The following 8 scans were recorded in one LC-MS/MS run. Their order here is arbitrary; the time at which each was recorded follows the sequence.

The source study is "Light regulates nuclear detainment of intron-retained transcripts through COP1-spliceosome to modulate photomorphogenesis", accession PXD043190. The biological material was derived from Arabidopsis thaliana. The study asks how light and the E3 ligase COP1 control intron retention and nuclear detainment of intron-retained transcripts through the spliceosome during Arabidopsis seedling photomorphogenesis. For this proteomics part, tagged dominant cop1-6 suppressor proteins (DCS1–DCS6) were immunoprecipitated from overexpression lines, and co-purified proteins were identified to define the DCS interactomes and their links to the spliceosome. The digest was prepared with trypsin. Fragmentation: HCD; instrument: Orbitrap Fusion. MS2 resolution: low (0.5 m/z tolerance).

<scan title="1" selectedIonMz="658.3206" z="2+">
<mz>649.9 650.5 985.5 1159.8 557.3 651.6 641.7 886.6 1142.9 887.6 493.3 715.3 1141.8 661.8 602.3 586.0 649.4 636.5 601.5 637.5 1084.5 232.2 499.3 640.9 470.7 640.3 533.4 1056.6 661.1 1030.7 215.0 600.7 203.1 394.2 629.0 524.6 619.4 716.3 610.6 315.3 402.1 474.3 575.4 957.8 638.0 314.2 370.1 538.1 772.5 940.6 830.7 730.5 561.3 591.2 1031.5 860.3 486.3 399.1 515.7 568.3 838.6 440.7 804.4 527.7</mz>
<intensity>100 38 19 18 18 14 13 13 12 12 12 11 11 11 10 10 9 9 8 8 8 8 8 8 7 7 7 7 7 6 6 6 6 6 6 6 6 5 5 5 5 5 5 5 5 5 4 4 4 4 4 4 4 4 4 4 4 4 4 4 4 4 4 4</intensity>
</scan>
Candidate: REGNEEGNVVGR (0.99)
Marked peaks:
232.2  y2
314.2  y3-NH3
315.3  a3
493.3  b9++
568.3  b5-H2O
586.0  b5
601.5  y6
649.4  precursor-H2O++
715.3  b6
716.3  b6 M+1
730.5  y7
772.5  b7
886.6  b8
985.5  b9
1030.7  y10
1031.5  y10 M+1
1056.6  a10
1084.5  b10
1141.8  b11
1159.8  y11
RT: 20.7 min

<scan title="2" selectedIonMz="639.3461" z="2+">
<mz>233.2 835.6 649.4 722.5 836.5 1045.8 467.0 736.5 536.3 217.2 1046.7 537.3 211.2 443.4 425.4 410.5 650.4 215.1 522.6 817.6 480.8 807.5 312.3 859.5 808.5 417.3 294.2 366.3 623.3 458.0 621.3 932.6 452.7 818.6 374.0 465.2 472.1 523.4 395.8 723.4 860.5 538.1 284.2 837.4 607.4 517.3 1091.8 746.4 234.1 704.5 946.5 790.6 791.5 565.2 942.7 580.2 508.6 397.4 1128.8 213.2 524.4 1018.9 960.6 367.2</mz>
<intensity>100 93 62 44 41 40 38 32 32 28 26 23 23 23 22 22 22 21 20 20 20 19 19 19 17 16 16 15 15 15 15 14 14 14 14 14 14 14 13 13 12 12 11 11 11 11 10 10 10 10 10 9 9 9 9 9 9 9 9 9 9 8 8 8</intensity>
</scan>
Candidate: VSPWHDIPLTL (0.99)
Marked peaks:
233.2  y2
284.2  b3
425.4  y4-H2O
443.4  y4
467.0  b8++
607.4  b5
704.5  b6-H2O
722.5  b6
723.4  b6 M+1
790.6  y7-H2O
808.5  y7
817.6  b7-H2O
835.6  b7
836.5  b7 M+1
932.6  b8
1045.8  b9
1046.7  b9 M+1
1091.8  y9
1128.8  b10-H2O
RT: 66.7 min

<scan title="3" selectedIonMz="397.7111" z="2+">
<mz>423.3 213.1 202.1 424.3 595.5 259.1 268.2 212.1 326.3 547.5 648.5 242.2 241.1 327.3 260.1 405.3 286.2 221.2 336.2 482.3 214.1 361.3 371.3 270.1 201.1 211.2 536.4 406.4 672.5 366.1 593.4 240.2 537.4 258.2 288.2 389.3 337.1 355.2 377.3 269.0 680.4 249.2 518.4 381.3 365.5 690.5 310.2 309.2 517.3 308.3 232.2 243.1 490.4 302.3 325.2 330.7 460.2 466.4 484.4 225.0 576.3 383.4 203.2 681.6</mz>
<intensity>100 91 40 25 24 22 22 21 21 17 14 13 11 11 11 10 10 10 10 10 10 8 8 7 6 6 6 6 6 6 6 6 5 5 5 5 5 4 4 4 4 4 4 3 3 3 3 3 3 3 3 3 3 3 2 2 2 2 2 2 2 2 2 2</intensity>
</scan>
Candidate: NSGLPLGH (0.99)
Marked peaks:
202.1  b2
212.1  y4++
213.1  y2
241.1  b3-H2O
242.2  b3-NH3
259.1  b3
326.3  y3
355.2  b4-NH3
405.3  y4-H2O
423.3  y4
424.3  y4 M+1
536.4  y5
593.4  y6
680.4  y7
RT: 33.7 min

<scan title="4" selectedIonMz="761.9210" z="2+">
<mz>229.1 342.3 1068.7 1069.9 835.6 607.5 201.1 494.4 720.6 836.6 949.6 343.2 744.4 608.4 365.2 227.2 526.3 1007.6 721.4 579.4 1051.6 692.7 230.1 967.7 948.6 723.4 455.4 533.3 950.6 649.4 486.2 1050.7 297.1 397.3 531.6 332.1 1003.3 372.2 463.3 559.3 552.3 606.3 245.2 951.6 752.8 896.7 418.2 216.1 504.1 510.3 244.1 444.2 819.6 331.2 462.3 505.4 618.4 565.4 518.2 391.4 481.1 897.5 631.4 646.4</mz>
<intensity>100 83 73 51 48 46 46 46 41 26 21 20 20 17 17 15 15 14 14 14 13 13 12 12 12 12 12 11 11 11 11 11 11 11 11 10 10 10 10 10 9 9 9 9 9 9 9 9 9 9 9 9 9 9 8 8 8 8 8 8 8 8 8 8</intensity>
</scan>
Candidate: DIILPPAVEIIDNT (0.99)
Marked peaks:
201.1  a2
229.1  b2
331.2  y3-H2O
332.1  y3-NH3
342.3  b3
455.4  b4
462.3  y4
552.3  b5
631.4  b6-H2O
649.4  b6
720.6  b7
721.4  b7 M+1
752.8  precursor-H2O++
819.6  b8
948.6  b9
1051.6  y10-NH3
1068.7  y10
1069.9  y10 M+1
RT: 82.1 min

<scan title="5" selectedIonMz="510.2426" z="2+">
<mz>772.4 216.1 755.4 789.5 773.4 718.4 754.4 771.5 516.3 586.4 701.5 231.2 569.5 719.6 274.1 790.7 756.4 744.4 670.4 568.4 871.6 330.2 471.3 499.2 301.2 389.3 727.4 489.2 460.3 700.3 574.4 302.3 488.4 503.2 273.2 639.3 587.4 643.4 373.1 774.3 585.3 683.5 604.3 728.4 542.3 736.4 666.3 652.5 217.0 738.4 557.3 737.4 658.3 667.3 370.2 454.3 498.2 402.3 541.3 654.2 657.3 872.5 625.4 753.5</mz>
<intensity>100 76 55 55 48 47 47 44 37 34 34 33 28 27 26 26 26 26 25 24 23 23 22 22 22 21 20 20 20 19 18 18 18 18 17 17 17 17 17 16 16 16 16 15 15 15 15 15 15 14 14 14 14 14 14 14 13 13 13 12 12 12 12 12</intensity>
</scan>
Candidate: NTNWSDAVL (0.95)
Marked peaks:
216.1  b2
231.2  y2
330.2  b3
498.2  b4-H2O
499.2  b4-NH3
516.3  b4
585.3  b5-H2O
700.3  b6-H2O
718.4  b6
719.6  b6 M+1
RT: 56.1 min

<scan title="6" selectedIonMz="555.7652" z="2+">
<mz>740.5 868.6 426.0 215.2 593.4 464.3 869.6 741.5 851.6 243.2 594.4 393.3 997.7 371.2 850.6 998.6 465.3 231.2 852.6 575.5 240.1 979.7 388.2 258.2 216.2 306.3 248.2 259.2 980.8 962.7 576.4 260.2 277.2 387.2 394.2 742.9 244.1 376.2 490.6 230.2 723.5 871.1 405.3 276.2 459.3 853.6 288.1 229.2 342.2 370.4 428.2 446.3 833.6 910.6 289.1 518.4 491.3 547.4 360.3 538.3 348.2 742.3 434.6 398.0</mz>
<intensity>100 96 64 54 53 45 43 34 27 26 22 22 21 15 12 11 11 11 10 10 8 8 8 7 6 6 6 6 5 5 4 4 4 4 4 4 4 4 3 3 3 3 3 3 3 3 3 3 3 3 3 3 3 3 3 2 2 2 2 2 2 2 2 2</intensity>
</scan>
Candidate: LEQFEASMR (0.99)
Marked peaks:
215.2  a2
243.2  b2
306.3  y2
371.2  b3
376.2  y3-NH3
393.3  y3
394.2  y3 M+1
426.0  y7-H2O++
446.3  y4-H2O
464.3  y4
465.3  y4 M+1
518.4  b4
575.5  y5-H2O
593.4  y5
594.4  y5 M+1
740.5  y6
741.5  y6 M+1
851.6  y7-NH3
852.6  y7-NH3 M+1
868.6  y7
869.6  y7 M+1
979.7  y8-H2O
980.8  y8-H2O M+1
997.7  y8
998.6  y8 M+1
RT: 37.4 min

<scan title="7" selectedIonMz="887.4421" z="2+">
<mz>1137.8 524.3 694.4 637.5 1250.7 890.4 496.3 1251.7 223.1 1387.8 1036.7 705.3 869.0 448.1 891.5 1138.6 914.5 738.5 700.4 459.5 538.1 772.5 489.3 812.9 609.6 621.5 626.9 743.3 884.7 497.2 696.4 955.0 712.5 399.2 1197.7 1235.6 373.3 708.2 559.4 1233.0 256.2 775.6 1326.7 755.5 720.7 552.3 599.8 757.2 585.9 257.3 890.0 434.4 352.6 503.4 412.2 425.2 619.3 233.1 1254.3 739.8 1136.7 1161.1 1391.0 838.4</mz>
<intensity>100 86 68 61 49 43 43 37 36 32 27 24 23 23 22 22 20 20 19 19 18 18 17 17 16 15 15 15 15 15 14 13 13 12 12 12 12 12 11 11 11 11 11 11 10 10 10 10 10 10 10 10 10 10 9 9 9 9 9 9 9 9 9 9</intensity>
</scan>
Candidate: VSSLHITFPSGAEWDK (0.99)
Marked peaks:
256.2  b3-H2O
448.1  y3
496.3  a5
524.3  b5
559.4  y4-H2O
609.6  a6
619.3  b6-H2O
637.5  b6
694.4  y12++
705.3  y6
738.5  b7
838.4  y15++
1036.7  y9
1137.8  y10
1138.6  y10 M+1
1197.7  b12
1250.7  y11
1251.7  y11 M+1
1326.7  b13
1387.8  y12
RT: 61.2 min

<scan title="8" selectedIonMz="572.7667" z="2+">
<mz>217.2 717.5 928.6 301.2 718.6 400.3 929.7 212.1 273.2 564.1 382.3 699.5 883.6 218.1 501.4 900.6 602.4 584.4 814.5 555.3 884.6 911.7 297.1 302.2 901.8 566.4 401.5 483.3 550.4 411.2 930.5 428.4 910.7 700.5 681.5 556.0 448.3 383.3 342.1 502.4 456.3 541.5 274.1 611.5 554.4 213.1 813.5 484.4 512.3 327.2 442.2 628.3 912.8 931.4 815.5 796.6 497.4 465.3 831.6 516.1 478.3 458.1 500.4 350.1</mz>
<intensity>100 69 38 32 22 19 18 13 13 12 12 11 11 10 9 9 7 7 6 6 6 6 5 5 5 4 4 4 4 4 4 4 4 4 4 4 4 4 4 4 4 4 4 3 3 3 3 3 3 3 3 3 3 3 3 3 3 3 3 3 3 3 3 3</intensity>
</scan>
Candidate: HYVTTDPNPT (0.99)
Marked peaks:
217.2  y2
273.2  a2
301.2  b2
382.3  b3-H2O
383.3  b3-H2O M+1
400.3  b3
428.4  y4
483.3  b4-H2O
501.4  b4
502.4  b4 M+1
564.1  precursor-H2O++
584.4  b5-H2O
602.4  b5
699.5  b6-H2O
700.5  b6-H2O M+1
717.5  b6
718.6  b6 M+1
814.5  b7
815.5  b7 M+1
900.6  a8
928.6  b8
929.7  b8 M+1
RT: 27.1 min